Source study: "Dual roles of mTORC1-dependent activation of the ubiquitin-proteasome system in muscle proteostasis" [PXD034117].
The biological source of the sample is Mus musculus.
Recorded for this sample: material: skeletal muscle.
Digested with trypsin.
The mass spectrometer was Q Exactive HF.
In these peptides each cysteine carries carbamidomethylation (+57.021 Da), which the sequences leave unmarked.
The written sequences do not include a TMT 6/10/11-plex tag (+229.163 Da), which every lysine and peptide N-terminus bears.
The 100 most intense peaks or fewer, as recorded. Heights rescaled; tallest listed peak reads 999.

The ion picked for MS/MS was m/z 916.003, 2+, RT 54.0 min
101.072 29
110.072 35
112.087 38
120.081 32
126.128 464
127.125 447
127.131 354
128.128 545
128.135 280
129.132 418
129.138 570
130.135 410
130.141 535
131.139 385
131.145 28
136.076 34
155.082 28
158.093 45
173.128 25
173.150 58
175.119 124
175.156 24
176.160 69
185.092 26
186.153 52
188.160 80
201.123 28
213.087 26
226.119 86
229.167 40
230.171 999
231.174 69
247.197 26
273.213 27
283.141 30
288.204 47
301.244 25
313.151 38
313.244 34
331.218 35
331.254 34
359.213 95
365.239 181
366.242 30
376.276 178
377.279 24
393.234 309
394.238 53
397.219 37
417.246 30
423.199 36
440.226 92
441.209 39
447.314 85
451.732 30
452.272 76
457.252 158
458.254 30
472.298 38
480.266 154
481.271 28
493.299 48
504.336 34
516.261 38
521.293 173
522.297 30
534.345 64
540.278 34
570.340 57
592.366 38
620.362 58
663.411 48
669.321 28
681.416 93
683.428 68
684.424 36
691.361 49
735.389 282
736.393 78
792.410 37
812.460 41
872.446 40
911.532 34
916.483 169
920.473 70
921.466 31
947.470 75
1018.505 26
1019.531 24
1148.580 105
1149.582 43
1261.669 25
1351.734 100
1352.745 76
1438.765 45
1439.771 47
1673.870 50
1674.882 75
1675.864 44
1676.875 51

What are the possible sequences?
* YSPNTQVEILPQGR [99%]

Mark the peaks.
* 175.119 = y1
* 457.252 = y4
* 570.340 = y5
* 683.428 = y6
* 812.460 = y7
* 911.532 = y8
* 1351.734 = y12
* 1438.765 = y13
* 393.234 = b1
* 480.266 = b2
* 691.361 = b4
* 792.410 = b5
* 920.473 = b6
* 1019.531 = b7
* 1148.580 = b8
* 1261.669 = b9
* 158.093 = y1-NH3
* 440.226 = y4-NH3
* 365.239 = a1
* 452.272 = a2
* 283.141 = int(PQG)
* 313.151 = int(PNT)
* 441.209 = int(PNTQ)
* 540.278 = int(PNTQV)
* 669.321 = int(PNTQVE)
* 101.072 = Imm-Q
* 112.087 = Imm-R-NH3
* 136.076 = Imm-Y
* 230.171 = cleaved tag
* 126.128 = tag reporter
* 127.125 = tag reporter
* 127.131 = tag reporter
* 128.128 = tag reporter
* 128.135 = tag reporter
* 129.132 = tag reporter
* 129.138 = tag reporter
* 130.135 = tag reporter
* 130.141 = tag reporter
* 131.139 = tag reporter
* 131.145 = tag reporter
* 231.174 = cleaved tag isotope
* 366.242 = a1 isotope
* 394.238 = b1 isotope
* 458.254 = y4 isotope
* 481.271 = b2 isotope
* 1149.582 = b8 isotope
* 1352.745 = y12 isotope
* 1439.771 = y13 isotope

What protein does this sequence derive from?
Macrophage-capping protein (Capg, P24452), residues 326 to 339.

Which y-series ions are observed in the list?
y1, y4, y5, y6, y7, y8, y12 and y13.

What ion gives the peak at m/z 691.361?
The m/z 691.361 peak is b4, meaning the first 4 residues (YSPN), charge 1+.

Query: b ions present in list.
b1, b2, b4, b5, b6, b7, b8 and b9.